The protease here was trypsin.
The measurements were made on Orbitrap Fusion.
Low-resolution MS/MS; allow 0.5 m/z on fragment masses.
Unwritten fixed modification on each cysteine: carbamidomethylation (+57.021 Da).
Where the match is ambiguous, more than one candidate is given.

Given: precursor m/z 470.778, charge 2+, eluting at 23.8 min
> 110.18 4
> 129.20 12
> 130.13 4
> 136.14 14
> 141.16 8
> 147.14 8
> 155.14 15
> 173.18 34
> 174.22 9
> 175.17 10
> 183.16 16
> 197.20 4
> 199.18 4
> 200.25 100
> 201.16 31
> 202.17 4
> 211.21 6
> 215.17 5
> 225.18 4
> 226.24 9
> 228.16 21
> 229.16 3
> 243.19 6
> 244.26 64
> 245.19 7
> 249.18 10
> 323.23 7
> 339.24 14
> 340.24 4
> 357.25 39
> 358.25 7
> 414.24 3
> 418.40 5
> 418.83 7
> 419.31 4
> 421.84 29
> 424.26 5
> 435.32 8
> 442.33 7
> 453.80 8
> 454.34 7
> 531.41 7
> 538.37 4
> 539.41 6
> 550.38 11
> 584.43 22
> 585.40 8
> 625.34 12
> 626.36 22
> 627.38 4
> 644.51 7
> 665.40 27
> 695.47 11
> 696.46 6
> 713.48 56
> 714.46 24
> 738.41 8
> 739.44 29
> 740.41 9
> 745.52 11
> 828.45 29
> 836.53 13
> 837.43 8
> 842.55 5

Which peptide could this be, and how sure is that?
NIELNIPK [99%]

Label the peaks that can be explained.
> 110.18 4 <?>
> 129.20 12 <y1-18>
> 130.13 4 <?>
> 136.14 14 <?>
> 141.16 8 <?>
> 147.14 8 <y1>
> 155.14 15 <?>
> 173.18 34 <?>
> 174.22 9 <?>
> 175.17 10 <?>
> 183.16 16 <?>
> 197.20 4 <?>
> 199.18 4 <?>
> 200.25 100 <a2>
> 201.16 31 <?>
> 202.17 4 <?>
> 211.21 6 <b2-17>
> 215.17 5 <?>
> 225.18 4 <?>
> 226.24 9 <y2-18>
> 228.16 21 <b2>
> 229.16 3 <?>
> 243.19 6 <?>
> 244.26 64 <y2>
> 245.19 7 <?>
> 249.18 10 <?>
> 323.23 7 <?>
> 339.24 14 <b3-18>
> 340.24 4 <?>
> 357.25 39 <b3 or y3>
> 358.25 7 <?>
> 414.24 3 <?>
> 418.40 5 <?>
> 418.83 7 <?>
> 419.31 4 <?>
> 421.84 29 <?>
> 424.26 5 <?>
> 435.32 8 <?>
> 442.33 7 <a4>
> 453.80 8 <?>
> 454.34 7 <y4-17>
> 531.41 7 <?>
> 538.37 4 <?>
> 539.41 6 <?>
> 550.38 11 <?>
> 584.43 22 <y5>
> 585.40 8 <y5 iso1>
> 625.34 12 <?>
> 626.36 22 <?>
> 627.38 4 <?>
> 644.51 7 <?>
> 665.40 27 <?>
> 695.47 11 <y6-18>
> 696.46 6 <?>
> 713.48 56 <y6>
> 714.46 24 <y6 iso1>
> 738.41 8 <?>
> 739.44 29 <?>
> 740.41 9 <?>
> 745.52 11 <?>
> 828.45 29 <?>
> 836.53 13 <?>
> 837.43 8 <?>
> 842.55 5 <?>

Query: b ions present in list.
b2.